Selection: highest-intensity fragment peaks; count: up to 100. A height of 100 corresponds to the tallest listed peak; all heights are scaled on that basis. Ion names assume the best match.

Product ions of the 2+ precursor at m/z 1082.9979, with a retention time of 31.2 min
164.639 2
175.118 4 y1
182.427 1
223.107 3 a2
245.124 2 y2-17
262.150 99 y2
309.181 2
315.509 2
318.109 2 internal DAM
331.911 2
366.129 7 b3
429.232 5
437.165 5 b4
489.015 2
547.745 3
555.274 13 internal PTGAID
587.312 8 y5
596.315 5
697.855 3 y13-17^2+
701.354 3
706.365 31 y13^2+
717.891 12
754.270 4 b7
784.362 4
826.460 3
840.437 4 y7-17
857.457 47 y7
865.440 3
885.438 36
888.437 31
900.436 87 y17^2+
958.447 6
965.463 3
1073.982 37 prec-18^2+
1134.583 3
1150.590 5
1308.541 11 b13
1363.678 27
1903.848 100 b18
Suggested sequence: SYDAMGEPTGAIDNRPIDSR
Certainty: 90%
Chemical formula: C89H141N27O34S
Calculated mass: 2163.9855 Da
Precursor error: -2.0 ppm
Explained intensity: 74%
Bond coverage: 7 of 19
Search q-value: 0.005
Precursor neutral mass: 2163.981 Da
Order taken from the database: S1-D3, M5-E7, P8-D13, N14-R15, P16-D18

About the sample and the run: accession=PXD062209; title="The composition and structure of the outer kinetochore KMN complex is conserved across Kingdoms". This sample is of Arabidopsis thaliana origin. Affinity purification coupled to mass spectrometry in Arabidopsis cell suspension cultures was used to define the composition of the outer kinetochore KMN complex in plants. DSN1, CSM1 (N- and C-terminal GSrhino fusions) and KNL1 (N-terminal fusion) served as baits, each purified in triplicate. Interactors were filtered against a large control AP-MS dataset of non-related baits. Experimental condition: material: cell suspension culture; extract: GSrhino affinity purification, on-bead digest. Digestion was done with trypsin. Mass spectrometer used: Q Exactive.